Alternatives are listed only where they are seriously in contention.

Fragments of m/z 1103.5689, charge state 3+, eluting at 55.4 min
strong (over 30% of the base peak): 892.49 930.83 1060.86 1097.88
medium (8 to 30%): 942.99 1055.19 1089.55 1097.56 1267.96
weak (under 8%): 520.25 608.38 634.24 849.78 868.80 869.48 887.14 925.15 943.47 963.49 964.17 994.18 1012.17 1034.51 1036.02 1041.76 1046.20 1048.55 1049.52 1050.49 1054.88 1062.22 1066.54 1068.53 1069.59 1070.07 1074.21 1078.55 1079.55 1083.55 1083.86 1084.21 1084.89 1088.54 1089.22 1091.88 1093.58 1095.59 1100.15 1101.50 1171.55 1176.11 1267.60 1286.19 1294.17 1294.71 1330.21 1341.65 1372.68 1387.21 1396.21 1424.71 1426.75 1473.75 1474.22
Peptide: AGFAGDDAPRAVFPSIVGRPRHQGVMVGMGQK
How sure: weak, 60%
Competing matches: none in contention
Precursor neutral mass: 3307.685 Da
Annotated peaks:
m/z 520.25: y5
m/z 634.24: b7
m/z 942.99: b19^2
m/z 1034.51: y10
m/z 1069.59: b21^2
m/z 1097.56: prec-18^3
m/z 1097.88: prec-17^3
m/z 1176.11: y22^2
m/z 1372.68: b14
m/z 1387.21: y26-17^2
m/z 1424.71: y13

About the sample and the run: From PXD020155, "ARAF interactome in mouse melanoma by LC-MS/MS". The material is from Mus musculus. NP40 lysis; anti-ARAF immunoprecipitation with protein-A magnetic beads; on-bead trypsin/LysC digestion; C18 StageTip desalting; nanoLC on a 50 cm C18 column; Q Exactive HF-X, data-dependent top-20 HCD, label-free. Sample conditions: strain: NRAS-mutated mouse melanoma cells; material: cultured melanoma cells; medium: HAM F-12 with 10% fetal bovine serum; extract: anti-ARAF immunoprecipitation, on-bead tryptic digest. Protease: trypsin. These are HCD spectra acquired on Q Exactive HF-X.